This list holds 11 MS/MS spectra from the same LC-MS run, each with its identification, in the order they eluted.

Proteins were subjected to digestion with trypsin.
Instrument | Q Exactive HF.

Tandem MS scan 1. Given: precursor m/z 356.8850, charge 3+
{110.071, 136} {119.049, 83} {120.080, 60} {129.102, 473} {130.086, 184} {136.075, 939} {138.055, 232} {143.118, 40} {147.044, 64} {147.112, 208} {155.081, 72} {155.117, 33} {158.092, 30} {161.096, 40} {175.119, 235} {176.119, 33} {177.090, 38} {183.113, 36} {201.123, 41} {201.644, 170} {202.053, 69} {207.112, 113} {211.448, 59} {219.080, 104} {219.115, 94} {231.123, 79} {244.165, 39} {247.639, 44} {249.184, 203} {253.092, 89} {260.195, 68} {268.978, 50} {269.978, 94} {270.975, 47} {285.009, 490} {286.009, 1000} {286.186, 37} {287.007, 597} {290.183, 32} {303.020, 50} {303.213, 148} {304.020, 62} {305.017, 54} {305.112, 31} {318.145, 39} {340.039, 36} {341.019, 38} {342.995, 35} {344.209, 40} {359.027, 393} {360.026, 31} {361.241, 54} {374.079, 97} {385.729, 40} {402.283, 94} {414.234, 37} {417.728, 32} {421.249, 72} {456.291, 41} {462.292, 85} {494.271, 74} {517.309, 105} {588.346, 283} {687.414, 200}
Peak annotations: 110.071 imm(H), 129.102 y1-H2O+, 130.086 y1-NH3+, 147.112 y1+, 247.639 b4++, 260.195 y2+, 361.241 y3+, 414.234 y7++, 462.292 y4+, 494.271 b4+
What it could be: {"LKHDITTLK": 0.90}
PTMs: none | Molecular formula: C48H85N13O14 | Monoisotopic mass: 1067.6339 Da

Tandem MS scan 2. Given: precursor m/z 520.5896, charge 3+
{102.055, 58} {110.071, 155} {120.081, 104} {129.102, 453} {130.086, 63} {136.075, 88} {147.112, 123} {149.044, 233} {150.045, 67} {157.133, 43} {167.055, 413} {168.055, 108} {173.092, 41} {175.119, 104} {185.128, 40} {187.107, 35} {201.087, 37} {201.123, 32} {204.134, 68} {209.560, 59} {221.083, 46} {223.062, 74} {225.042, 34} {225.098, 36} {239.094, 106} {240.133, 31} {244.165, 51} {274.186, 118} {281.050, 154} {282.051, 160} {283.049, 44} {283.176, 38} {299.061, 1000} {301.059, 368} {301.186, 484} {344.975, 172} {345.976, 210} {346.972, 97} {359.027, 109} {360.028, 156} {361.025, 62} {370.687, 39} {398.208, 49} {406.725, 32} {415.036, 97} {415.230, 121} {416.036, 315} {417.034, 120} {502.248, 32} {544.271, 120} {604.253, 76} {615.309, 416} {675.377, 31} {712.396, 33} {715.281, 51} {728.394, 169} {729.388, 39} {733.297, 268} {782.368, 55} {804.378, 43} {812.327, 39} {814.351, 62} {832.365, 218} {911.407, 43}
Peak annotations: 102.055 imm(E), 129.102 y1-H2O+, 130.086 y1-NH3+, 147.112 y1+, 187.107 y2-NH3+, 204.134 y2+, 283.176 y3-H2O+, 301.186 y3+, 415.230 y4+, 544.271 y5+, 604.253 b6+, 615.309 y6+, 715.281 b7-H2O+, 728.394 y7+, 733.297 b7+, 814.351 b8-H2O+, 832.365 b8+
What it could be: {"SGDKTDEVIAENPGK": 0.99}
PTMs: none | Molecular formula: C64H106N18O27 | Monoisotopic mass: 1558.7475 Da

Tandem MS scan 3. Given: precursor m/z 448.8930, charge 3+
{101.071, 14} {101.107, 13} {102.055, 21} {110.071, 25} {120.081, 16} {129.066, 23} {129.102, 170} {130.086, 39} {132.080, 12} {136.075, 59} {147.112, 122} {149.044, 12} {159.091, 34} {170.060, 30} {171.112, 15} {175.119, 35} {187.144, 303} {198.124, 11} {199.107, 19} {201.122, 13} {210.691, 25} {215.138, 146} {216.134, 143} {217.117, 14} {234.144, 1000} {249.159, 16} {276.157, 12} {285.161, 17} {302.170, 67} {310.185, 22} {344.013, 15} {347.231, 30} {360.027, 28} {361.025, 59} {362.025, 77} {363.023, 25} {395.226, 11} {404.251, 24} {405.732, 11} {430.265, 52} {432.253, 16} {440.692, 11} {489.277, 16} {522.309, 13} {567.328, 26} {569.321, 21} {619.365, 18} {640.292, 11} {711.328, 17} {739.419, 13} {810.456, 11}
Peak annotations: 101.071 imm(Q), 102.055 a1+, 110.071 imm(H), 136.075 imm(Y), 175.119 y1+, 276.157 y5-H2O++, 285.161 y5++, 405.732 y8++, 432.253 y4+, 739.419 y7+, 810.456 y8+
What it could be: {"EQNYAGIHTVGR": 0.90}
PTMs: none | Molecular formula: C57H89N19O19 | Monoisotopic mass: 1343.6582 Da

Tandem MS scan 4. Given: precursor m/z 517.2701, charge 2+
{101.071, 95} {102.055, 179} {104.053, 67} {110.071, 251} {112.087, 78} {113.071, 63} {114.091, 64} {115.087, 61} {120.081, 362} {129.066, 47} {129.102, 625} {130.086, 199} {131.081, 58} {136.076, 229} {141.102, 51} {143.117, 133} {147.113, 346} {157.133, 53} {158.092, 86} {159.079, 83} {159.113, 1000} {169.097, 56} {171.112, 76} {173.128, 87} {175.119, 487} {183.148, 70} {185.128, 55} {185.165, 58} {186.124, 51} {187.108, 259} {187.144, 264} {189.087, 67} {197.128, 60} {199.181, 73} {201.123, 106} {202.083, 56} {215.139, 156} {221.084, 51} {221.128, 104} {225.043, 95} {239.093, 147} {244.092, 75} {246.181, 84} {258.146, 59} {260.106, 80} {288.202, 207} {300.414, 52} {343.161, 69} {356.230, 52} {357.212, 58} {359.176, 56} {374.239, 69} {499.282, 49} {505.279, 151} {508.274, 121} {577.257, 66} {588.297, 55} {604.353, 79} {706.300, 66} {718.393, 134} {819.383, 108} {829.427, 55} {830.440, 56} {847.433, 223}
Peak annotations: 102.055 imm(E), 104.053 imm(M), 129.102 y1-H2O+, 130.086 y1-NH3+, 147.113 y1+, 159.113 a2+, 169.097 b2-H2O+, 187.108 b2+, 343.161 int VEN, 356.230 y3-H2O+, 357.212 y3-NH3+, 359.176 int MNI, 374.239 y3+, 505.279 y4+, 604.353 y5+, 718.393 y6+, 829.427 y7-H2O+, 847.433 y7+
What it could be: {"SVENVMNIK": 0.99}
PTMs: none | Molecular formula: C43H76N12O15S | Monoisotopic mass: 1032.5274 Da

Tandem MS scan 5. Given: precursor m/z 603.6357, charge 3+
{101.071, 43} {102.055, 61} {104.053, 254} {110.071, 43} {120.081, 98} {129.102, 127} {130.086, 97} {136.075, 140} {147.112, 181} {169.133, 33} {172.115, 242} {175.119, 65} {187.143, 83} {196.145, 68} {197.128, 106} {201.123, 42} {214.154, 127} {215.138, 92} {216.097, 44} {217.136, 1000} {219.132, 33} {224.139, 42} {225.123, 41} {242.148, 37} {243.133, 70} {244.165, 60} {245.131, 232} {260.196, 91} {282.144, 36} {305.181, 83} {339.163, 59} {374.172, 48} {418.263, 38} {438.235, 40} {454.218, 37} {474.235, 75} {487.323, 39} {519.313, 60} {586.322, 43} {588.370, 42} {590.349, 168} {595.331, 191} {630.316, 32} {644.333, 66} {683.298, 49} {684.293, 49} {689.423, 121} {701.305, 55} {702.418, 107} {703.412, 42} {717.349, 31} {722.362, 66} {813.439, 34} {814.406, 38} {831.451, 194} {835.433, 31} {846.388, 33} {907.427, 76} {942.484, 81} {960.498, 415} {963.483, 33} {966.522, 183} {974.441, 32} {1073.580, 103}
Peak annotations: 101.071 imm(Q), 102.055 imm(E), 110.071 imm(H), 120.081 imm(F), 129.102 y1-H2O+, 130.086 y1-NH3+, 147.112 y1+, 438.235 y4+, 630.316 b6+, 717.349 b7+, 722.362 y6+, 835.433 y7+, 846.388 b8+, 963.483 y8+, 974.441 b9+
What it could be: {"RDSLTGSEQIFHSGFK": 0.90}
PTMs: none | Molecular formula: C79H121N23O26 | Monoisotopic mass: 1807.8853 Da
Probably co-isolated: QLGGYVATIGTK/2 at m/z 604.34, with 242.148 b2+, 305.181 y3+, 418.263 y4+, 519.313 y5+, 590.349 y6+, 966.522 y10+

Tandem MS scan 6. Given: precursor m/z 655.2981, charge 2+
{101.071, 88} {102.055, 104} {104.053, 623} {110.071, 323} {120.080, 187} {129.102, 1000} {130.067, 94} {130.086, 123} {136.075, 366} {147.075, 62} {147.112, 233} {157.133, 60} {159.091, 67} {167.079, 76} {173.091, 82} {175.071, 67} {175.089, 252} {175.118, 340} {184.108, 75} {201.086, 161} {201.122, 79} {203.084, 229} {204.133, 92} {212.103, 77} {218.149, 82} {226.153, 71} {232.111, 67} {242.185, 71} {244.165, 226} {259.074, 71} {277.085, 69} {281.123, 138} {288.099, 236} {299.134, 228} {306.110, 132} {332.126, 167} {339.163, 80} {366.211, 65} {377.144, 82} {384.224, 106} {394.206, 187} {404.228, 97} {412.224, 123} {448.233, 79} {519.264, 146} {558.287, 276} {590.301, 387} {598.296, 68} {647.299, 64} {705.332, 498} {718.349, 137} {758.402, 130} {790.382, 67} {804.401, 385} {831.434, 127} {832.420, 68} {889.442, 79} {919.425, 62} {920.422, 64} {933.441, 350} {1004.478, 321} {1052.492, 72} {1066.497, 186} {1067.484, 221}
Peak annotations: 101.071 imm(Q), 102.055 imm(E), 104.053 imm(M), 129.102 y1-H2O+, 130.086 y1-NH3+, 147.112 y1+, 159.091 imm(W), 175.089 a2+, 201.122 y2-NH3+, 203.084 b2+, 218.149 y2+, 332.126 b3+, 404.228 y3+, 718.349 y6+, 831.434 y7+
What it could be: {"MAEM(+15.99)IQADWAK": 0.99}
PTMs: oxidation on M4 | Molecular formula: C56H88N14O18S2 | Monoisotopic mass: 1308.5842 Da

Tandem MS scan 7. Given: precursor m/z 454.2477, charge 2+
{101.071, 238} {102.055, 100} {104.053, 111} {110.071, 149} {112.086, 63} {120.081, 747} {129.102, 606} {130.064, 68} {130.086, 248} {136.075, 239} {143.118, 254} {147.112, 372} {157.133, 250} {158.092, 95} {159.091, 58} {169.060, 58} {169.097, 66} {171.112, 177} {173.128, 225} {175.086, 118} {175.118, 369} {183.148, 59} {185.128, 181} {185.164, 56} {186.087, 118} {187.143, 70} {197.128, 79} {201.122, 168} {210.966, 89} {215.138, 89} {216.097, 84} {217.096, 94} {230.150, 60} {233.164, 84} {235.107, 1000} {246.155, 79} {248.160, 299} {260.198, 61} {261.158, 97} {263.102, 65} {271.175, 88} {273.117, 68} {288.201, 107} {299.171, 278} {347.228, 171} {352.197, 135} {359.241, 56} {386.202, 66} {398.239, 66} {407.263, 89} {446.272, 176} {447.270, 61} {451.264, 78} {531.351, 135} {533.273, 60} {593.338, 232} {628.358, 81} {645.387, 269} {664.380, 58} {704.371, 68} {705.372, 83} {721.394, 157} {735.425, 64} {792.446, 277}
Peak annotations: 120.081 imm(F), 129.102 y1-H2O+, 130.086 y1-NH3+, 147.112 y1+, 230.150 y2-H2O+, 235.107 a2+, 248.160 y2+, 263.102 b2+, 299.171 int NAL, 347.228 y3+, 398.239 int NALV, 531.351 y5+, 628.358 y6-NH3+, 645.387 y6+
What it could be: {"DFNALVTK": 0.95}
PTMs: none | Molecular formula: C41H66N10O13 | Monoisotopic mass: 906.4811 Da

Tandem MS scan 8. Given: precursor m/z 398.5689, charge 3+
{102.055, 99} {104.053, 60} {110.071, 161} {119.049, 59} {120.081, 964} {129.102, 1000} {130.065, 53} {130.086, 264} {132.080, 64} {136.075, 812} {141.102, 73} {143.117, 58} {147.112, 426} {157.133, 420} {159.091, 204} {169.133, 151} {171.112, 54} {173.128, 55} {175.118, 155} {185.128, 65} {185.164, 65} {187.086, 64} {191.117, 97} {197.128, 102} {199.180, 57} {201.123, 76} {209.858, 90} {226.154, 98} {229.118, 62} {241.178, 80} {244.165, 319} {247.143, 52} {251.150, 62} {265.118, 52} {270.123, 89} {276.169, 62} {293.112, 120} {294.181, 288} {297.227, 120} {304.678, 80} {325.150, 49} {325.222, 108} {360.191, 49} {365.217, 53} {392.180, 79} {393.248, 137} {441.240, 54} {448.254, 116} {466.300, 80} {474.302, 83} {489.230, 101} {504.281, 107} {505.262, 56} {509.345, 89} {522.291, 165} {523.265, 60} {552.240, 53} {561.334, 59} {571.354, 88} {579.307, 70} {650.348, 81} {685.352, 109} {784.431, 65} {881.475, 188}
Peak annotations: 102.055 imm(E), 120.081 imm(F), 129.102 y1-H2O+, 130.086 y1-NH3+, 136.075 imm(Y), 147.112 y1+, 157.133 a2+, 185.128 b2+, 197.128 y3++, 201.123 int EV-CO, 226.154 int KP, 229.118 int EV, 247.143 int VF, 265.118 int YE-CO, 276.169 y2-H2O+, 293.112 int YE, 294.181 y2+, 325.222 int KPV, 360.191 int PVY, 392.180 int VYE, 393.248 y3+, 441.240 y7++, 489.230 int PVYE, 504.281 y4-H2O+, 505.262 y4-NH3+, 509.345 b5+, 522.291 y4+, 685.352 y5+, 881.475 y7+
What it could be: {"AIKPVYEVFK": 0.99}
PTMs: none | Molecular formula: C59H92N12O14 | Monoisotopic mass: 1192.6856 Da

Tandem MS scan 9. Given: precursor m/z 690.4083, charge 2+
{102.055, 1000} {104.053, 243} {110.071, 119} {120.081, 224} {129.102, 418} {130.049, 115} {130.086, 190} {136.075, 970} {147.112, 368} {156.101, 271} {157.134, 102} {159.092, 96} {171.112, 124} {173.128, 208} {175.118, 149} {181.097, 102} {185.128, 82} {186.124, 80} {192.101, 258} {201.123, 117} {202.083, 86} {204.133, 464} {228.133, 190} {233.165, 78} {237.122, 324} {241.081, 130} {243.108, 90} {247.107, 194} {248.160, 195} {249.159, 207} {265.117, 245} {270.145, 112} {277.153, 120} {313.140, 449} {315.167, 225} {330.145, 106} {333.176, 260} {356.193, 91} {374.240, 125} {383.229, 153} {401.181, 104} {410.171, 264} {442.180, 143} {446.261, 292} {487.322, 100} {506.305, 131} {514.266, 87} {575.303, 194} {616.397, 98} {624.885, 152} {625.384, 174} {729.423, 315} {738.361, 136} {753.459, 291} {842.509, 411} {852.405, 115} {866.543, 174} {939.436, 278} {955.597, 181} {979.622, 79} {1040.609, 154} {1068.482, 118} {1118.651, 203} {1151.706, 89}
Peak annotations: 104.053 imm(M), 110.071 imm(H), 129.102 y1-H2O+, 130.086 y1-NH3+, 147.112 y1+, 248.160 y2+, 330.145 b3+, 401.181 b4+, 514.266 b5+, 616.397 y6+, 624.885 y12++, 625.384 y12++ 13C, 753.459 y7+, 866.543 y8+, 979.622 y9+, 1151.706 y11+
What it could be: {"MPTALIHALALTK": 0.99}
PTMs: none | Molecular formula: C63H110N16O16S | Monoisotopic mass: 1378.8006 Da

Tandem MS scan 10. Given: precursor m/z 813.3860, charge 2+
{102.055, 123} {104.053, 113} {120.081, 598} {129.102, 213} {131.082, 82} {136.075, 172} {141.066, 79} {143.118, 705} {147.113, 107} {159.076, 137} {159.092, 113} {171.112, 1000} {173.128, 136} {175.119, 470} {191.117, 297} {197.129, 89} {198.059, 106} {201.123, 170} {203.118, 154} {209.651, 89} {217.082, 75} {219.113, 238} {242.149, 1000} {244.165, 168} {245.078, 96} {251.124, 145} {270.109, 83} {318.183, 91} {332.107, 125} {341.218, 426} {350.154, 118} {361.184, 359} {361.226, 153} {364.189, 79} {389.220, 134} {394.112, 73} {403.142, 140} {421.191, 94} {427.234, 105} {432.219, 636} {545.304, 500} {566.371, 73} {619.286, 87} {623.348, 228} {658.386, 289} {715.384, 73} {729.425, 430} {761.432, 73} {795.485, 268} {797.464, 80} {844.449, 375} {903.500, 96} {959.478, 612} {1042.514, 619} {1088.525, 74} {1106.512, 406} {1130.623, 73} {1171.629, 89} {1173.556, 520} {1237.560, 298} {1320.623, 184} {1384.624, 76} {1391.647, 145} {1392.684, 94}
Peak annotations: 102.055 imm(E), 104.053 imm(M), 120.081 imm(F), 143.118 a2+, 171.112 b2+, 175.119 y1+, 191.117 int AF-CO, 219.113 int AF, 242.149 b3+, 318.183 int VAF, 350.154 int AFM, 361.184 y3+, 361.226 a4+, 389.220 b4+, 394.112 int MM(+15.99)D, 432.219 y4+, 545.304 y5+, 619.286 y11++, 658.386 y6+, 729.425 y7+, 844.449 y8+, 959.478 y9+, 1042.514 y10-CH4SO+, 1106.512 y10+, 1173.556 y11-CH4SO+, 1237.560 y11+, 1320.623 y12-CH4SO+, 1384.624 y12+
What it could be: {"AVAFMM(+15.99)DDALLAGER": 0.99}
PTMs: oxidation on M6 | Molecular formula: C69H112N18O23S2 | Monoisotopic mass: 1624.7589 Da

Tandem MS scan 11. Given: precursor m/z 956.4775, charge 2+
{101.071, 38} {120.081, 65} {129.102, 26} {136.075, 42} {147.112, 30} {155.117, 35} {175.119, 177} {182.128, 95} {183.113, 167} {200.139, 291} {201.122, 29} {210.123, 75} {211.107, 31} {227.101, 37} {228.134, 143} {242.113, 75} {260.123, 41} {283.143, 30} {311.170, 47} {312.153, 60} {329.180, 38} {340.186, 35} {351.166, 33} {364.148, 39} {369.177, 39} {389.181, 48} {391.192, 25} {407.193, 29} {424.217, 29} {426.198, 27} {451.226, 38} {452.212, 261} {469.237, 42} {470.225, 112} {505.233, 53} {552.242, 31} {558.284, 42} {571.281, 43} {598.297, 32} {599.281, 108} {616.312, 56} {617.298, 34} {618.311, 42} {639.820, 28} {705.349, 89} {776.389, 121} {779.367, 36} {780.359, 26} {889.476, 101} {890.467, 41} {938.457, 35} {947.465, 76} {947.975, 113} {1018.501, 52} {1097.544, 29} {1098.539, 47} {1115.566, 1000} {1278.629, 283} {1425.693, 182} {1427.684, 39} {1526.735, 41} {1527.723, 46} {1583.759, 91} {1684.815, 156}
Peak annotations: 101.071 a1+, 120.081 imm(F), 136.075 imm(Y), 175.119 y1+, 183.113 int VT-H2O, 200.139 a2+, 201.122 int VT, 210.123 b2-H2O+, 211.107 b2-NH3+, 227.101 int PE, 228.134 b2+, 242.113 int TGT-H2O, 260.123 int TGT, 311.170 b3-H2O+, 312.153 b3-NH3+, 329.180 b3+, 340.186 int PEL, 369.177 b4-NH3+, 391.192 y3+, 407.193 int TGTF, 469.237 b5-H2O+, 470.225 b5-NH3+, 505.233 y4+, 558.284 y10++, 616.312 b6-H2O+, 617.298 b6-NH3+, 618.311 y5+, 639.820 y11++, 705.349 y6+, 776.389 y7+, 779.367 b7-H2O+, 780.359 b7-NH3+, 889.476 y8+, 947.465 prec-H2O++, 947.975 prec-H2O++ 13C, 1018.501 y9+, 1097.544 y10-H2O+, 1098.539 y10-NH3+, 1115.566 y10+, 1278.629 y11+, 1425.693 y12+, 1526.735 y13+, 1583.759 y14+, 1684.815 y15+
What it could be: {"QVTGTFYPELASLNTDR": 0.99}
PTMs: none | Molecular formula: C84H130N22O29 | Monoisotopic mass: 1910.9374 Da